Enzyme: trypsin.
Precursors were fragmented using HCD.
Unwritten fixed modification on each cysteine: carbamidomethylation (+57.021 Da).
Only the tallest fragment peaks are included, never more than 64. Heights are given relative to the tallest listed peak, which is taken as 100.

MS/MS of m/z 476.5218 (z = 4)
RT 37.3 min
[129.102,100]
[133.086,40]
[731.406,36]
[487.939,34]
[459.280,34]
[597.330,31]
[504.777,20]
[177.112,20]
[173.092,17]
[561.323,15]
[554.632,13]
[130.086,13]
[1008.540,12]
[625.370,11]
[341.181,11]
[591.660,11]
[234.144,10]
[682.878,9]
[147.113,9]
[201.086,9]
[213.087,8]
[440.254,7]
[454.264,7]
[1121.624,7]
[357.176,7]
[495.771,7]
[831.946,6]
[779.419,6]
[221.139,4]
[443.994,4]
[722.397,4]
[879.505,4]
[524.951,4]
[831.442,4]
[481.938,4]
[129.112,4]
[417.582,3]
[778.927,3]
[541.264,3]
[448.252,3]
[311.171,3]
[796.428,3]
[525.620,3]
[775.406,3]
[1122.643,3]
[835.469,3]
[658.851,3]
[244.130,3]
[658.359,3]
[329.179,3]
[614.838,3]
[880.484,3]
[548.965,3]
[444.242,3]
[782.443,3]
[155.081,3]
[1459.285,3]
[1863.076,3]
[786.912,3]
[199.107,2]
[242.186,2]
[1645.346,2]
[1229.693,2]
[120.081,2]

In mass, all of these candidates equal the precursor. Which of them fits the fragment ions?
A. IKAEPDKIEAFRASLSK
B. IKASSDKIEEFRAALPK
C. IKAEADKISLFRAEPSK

A
Number of matched b and y ions: 20 for A, 5 for B and 9 for C.

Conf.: high
Interpreted peaks: 147.113 (y1) | 234.144 (y2) | 221.139 (y6+++) | 879.505 (y8) | 440.254 (y8++) | 1008.540 (y9) | 504.777 (y9++) | 1121.624 (y10) | 561.323 (y10++) | 625.370 (y11++) | 682.878 (y12++) | 731.406 (y13++) | 487.939 (y13+++) | 831.442 (y15++) | 554.632 (y15+++) | 597.330 (y16+++) | 448.252 (y16++++) | 242.186 (b2) | 782.443 (b7) | 778.927 (b14++) | 835.469 (b15++) | 129.102 (y1-H2O) | 130.086 (y1-NH3) | 495.771 (y9-H2O++) | 722.397 (y13-H2O++) | 786.912 (y14-H2O++) | 173.092 (internal AE-CO) | 201.086 (internal AE) | 213.087 (internal PD) | 244.130 (internal DK) | 311.171 (internal KAE-H2O) | 329.179 (internal KAE) | 341.181 (internal PDK) | 454.264 (internal PDKI) | 120.081 (imm F) | 129.112 (imm R) | 831.946 (y15++ isotope)